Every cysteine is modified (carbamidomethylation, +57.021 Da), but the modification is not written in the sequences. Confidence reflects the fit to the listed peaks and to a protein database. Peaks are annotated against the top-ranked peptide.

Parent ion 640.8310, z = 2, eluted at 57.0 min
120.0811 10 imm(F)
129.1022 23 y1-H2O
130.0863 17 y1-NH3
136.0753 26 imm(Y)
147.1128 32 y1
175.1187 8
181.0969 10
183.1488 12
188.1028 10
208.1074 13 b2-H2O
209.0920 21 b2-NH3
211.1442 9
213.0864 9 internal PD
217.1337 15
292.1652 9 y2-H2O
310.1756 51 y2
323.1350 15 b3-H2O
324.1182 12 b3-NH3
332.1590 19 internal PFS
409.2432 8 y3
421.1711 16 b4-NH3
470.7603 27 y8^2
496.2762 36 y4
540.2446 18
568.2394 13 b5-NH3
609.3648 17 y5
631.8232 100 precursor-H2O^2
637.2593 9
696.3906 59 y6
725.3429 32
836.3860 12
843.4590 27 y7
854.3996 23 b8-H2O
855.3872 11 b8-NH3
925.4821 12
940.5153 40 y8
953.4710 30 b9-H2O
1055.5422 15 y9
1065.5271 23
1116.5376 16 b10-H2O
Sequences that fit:
  QPDPFSISVYK (99%)
Modified residues: none
Calculated mass: 1279.6449 Da
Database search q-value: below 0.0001
Protein match: UBL3-like ubiquitin domain-containing protein (SMACR_07174, A0A8S8ZSX8)
Residues: 154-164
Species: Sordaria macrospora
Precursor neutral mass: 1279.647 Da
Order taken from the database: Q1-P2

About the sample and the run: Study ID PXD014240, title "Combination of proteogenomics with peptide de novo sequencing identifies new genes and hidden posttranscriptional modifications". Species of origin: Sordaria macrospora. Conditions of this sample: strain: R19027 (wild type); genotype: wild type; genome: PRJNA391581; material: mycelium; time: 7 days; medium: BMM liquid medium; method: trypsin digestion, pH 8. The protein sample was treated with trypsin for digestion.